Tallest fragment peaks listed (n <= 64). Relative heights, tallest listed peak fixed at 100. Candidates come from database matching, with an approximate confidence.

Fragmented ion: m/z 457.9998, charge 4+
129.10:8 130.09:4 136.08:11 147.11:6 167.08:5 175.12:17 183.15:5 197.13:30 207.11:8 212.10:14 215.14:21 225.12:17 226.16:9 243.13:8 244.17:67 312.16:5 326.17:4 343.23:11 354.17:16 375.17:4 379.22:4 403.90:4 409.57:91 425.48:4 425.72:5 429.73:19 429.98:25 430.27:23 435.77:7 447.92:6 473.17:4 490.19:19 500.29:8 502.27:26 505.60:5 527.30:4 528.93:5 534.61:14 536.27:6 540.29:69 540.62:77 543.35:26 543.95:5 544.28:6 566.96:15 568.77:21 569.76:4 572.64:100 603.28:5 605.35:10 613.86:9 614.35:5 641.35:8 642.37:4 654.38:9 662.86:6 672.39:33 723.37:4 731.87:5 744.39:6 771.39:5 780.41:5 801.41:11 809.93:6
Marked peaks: {"175.12": "y1", "379.22": "y6++", "435.77": "y7++", "500.29": "y8++", "613.86": "y10++", "409.57": "y10+++", "447.92": "y11+++", "502.27": "y12+++", "809.93": "y13++", "540.29": "y13+++", "572.64": "y14+++", "429.73": "y14++++", "603.28": "b5", "527.30": "y4-NH3", "641.35": "y5-NH3", "605.35": "y10-NH3++", "662.86": "y11-NH3++", "744.39": "y12-NH3++", "801.41": "y13-NH3++", "183.15": "a2", "212.10": "int(PN)", "215.14": "int(EI-CO)", "225.12": "int(EI-H2O)", "243.13": "int(EI)", "375.17": "int(PNY)", "490.19": "int(PNYD)", "136.08": "imm Y", "429.98": "y14++++ isotope", "540.62": "y13+++ isotope"}
Best hit: LPNYDAREIVNNVRR [99%]
Monoisotopic mass: 1827.9704 Da
Source protein: DNA topoisomerase 2-beta (TOP2B, Q02880)
Residues: 885-899
Organism: Homo sapiens
Observed mass: 1827.970 Da

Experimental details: Derived from Homo sapiens. The digest was prepared with trypsin. Fragmentation by HCD.